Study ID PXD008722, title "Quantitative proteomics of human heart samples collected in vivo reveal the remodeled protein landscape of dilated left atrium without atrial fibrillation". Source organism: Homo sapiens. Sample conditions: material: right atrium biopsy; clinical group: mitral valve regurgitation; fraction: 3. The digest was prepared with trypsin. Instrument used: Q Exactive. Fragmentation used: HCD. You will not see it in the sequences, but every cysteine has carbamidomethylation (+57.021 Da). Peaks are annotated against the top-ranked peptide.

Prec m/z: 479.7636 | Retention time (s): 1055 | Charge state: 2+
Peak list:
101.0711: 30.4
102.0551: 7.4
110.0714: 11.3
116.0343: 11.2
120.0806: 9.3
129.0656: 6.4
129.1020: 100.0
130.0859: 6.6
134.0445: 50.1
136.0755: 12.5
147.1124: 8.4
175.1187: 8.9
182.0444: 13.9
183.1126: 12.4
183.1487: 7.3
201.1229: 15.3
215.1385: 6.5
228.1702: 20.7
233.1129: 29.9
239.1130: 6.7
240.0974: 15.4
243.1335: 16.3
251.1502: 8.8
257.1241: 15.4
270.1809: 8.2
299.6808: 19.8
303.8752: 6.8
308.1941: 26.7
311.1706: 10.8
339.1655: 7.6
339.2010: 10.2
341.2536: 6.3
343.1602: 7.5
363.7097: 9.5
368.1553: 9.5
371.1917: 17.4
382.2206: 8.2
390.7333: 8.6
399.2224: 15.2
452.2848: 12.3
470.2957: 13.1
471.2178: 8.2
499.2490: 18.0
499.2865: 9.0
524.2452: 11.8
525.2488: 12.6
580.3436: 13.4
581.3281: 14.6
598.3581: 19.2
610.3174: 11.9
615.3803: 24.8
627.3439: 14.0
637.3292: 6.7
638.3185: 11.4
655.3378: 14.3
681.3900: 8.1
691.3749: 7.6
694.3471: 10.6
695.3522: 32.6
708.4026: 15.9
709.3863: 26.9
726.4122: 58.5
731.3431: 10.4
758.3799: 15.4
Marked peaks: 134.0445 -> y1 +D; 233.1129 -> y2 +V; 228.1702 -> b2 +VK; 341.2536 -> b3 +L; 470.2957 -> b4 +E; 598.3581 -> b5 +Q; 299.6808 -> b5 2+; 726.4122 -> b6 +Q; 363.7097 -> b6 2+; 116.0343 -> y1-H2O; 343.1602 -> y3-H2O; 471.2178 -> y4-H2O; 452.2848 -> b4-H2O; 580.3436 -> b5-H2O; 581.3281 -> b5-NH3; 708.4026 -> b6-H2O; 709.3863 -> b6-NH3; 371.1917 -> internal LEQ; 499.2490 -> internal LEQQ; 499.2865 -> internal KLEQ; 101.0711 -> imm(Q); 102.0551 -> imm(E)
Best hit: VKLEQQVD, 0.99
Molecular formula: C41H71N11O15
Calculated monoisotopic mass: 957.5131 Da
Cleavages seen: 6 of 7
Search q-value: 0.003
Measured neutral mass: 957.513 Da
Residues whose order the peaks leave open: V1-K2